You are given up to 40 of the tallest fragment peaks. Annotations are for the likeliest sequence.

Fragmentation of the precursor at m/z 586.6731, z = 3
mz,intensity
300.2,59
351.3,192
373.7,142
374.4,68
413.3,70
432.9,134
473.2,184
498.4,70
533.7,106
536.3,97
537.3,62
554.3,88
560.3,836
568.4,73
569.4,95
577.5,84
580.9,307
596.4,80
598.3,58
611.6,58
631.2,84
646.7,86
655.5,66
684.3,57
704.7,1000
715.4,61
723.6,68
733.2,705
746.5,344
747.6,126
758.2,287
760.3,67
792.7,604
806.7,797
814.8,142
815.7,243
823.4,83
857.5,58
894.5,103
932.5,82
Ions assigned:
ion	m/z
y3	351.3
b7++	432.9
b4	498.4
b5-H2O	577.5
prec-H2O+++	580.9
b10++	611.6
y11++	631.2
y6	684.3
b12++	704.7
b13++	733.2
b14++	806.7
y14++	823.4
y8	894.5
Proposed sequence: LIDRPIRPLFADGFK (99%)
PTMs: none | Elemental formula: C83H132N22O20 | Bond coverage: 8 of 14 | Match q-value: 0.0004 | Stretches of unproven order: I2-R4, P5-R7, P8-L9, A11-D12

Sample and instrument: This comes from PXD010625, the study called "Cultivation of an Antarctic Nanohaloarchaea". Recorded for this sample: run type: fraction series; organism: Candidatus Nanohaloarchaeum antarcticus with Halorubrum lacusprofundi (enrichment co-culture); material: cells (whole cell protein extract); extract: SDS-PAGE gel slice, in-gel trypsin digest; fraction: gel slice 95-175 kDa. Digested with trypsin. The instrument used was Orbitrap Fusion Lumos. Fragment masses are of low resolution, good to about 0.5 m/z.